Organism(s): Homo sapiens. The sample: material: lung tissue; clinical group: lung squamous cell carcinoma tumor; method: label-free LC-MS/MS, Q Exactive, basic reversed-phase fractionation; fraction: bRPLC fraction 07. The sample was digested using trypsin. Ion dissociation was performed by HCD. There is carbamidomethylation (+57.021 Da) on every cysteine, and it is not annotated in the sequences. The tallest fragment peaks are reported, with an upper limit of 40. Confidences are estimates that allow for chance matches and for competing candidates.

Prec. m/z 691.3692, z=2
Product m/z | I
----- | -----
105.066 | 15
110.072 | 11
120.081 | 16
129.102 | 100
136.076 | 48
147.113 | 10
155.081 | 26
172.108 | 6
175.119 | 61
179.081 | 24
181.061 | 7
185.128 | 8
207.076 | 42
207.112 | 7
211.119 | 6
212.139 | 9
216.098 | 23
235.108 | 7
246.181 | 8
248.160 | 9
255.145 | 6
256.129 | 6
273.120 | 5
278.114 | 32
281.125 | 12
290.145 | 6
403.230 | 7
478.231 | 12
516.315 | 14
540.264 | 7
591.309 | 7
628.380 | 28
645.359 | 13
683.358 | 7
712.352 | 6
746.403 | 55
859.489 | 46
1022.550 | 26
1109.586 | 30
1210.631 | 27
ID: [Carbamyl]-KTSYLTELIDR
Est. probability: 99%
Runners-up: nothing close
Modifications: carbamylation on the N-terminus | Matched intensity: 45% | Bond coverage: 10 of 10 | Neutral mass: 1380.724 Da
Peak assignments: y1 at 175.119; y6 at 746.403; imm Y at 136.076; y7 at 859.489; y9 at 1109.586; y10 at 1210.631; y8 at 1022.550; y4 at 516.315; y5 at 645.359; y3 at 403.230; y2 at 290.145; b2-H2O at 255.145; b1 at 172.108; b2-NH3 at 256.129; y2-NH3 at 273.120